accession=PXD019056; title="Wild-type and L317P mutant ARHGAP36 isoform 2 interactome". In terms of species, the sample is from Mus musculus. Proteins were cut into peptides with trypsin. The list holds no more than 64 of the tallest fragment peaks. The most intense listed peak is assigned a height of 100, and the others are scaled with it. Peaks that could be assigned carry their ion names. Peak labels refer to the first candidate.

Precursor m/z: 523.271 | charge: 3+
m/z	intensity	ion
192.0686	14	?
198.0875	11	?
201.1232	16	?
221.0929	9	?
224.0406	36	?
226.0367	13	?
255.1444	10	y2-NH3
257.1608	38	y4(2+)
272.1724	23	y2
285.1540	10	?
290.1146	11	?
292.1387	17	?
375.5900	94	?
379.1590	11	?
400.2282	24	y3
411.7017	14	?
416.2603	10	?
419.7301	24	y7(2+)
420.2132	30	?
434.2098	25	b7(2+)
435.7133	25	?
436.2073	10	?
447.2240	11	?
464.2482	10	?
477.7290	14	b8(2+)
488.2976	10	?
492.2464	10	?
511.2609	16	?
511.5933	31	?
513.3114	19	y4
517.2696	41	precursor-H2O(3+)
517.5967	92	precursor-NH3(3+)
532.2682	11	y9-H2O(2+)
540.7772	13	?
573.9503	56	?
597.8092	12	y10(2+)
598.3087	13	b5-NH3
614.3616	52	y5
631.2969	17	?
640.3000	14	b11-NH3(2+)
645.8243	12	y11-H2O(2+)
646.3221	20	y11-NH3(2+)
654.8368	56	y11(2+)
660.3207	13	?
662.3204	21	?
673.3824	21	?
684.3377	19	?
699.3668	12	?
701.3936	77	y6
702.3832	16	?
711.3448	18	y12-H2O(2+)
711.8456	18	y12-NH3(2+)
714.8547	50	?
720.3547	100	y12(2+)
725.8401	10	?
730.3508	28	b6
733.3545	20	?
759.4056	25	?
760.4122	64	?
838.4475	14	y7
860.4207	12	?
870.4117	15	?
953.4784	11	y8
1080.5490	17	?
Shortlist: {"KMNLQDHSTLQPR": "99%"}
PTMs: none; Elemental formula: C65H110N22O21S; Taxon: Mus musculus; Observed mass: 1566.791 Da; Order not shown by the fragments: L4-Q5, P12-R13
Looks chimeric with: YGSALASAGDPGHPNHPLHASQNSAR (5+), giving b2 221.0929, b4 379.1590, b5 492.2464, y6 662.3204, y7 733.3545, y8 870.4117, y10 1080.5490